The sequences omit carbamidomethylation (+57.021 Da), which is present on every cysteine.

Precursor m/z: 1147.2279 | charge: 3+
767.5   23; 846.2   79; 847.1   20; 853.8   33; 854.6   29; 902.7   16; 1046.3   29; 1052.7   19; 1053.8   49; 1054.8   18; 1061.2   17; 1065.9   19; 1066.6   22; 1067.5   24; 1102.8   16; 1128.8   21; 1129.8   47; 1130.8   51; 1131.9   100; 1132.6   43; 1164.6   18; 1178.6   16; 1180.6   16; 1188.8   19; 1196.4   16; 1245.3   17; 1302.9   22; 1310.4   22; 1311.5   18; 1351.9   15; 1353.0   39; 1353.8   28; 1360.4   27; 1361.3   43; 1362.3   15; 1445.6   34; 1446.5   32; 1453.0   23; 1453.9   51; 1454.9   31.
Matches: unknown

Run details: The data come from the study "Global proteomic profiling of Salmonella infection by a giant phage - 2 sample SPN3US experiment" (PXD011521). Digestion: trypsin. Acquisition instrument: LTQ Orbitrap Velos. Fragment masses are of low resolution, good to about 0.5 m/z.